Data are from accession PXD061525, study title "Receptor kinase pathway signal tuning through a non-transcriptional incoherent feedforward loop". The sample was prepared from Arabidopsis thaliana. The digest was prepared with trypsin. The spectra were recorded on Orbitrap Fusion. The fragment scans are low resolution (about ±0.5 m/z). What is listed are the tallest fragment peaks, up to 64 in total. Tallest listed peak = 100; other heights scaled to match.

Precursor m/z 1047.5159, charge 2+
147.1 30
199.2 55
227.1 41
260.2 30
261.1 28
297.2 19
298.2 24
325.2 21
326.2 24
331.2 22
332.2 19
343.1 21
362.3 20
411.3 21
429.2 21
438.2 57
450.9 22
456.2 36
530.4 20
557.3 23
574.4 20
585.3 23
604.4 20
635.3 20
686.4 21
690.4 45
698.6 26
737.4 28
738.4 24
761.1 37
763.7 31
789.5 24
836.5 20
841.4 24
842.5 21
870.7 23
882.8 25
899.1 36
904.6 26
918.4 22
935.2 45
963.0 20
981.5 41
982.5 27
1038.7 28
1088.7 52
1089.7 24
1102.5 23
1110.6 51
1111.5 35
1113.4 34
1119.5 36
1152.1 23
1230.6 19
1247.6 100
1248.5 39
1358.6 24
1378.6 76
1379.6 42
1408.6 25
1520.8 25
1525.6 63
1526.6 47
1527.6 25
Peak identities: 147.1 y1, 260.2 y2, 331.2 y3, 574.4 y5, 737.4 y6, 981.5 y8, 1110.6 y9, 1247.6 y10, 1378.6 y11, 1525.6 y12, 763.7 y12^2, 870.7 y14^2, 899.1 y15^2, 227.1 b2, 298.2 b3, 456.2 b5, 1113.4 b10, 1520.8 b13, 761.1 b13^2, 438.2 b5-18, 698.6 b7-18, 199.2 a2, 557.3 y5-17 or b10^2, 1038.7 precursor-18^2, 982.5 y8+i, 1111.5 y9+i, 1248.5 y10+i, 1379.6 y11+i, 1526.6 y12+i
Sequence: LIAGTIFMHEEDYNEALK (prob. 0.99)
Mods: none; Calculated mass: 2093.0139 Da; Precursor mass error: +1.6 ppm; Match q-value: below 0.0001; Source protein: Coatomer subunit epsilon-1 (At1g30630, Q9SA78); Observed mass: 2093.017 Da; Residues whose order the peaks leave open: E11-D12, N14-E15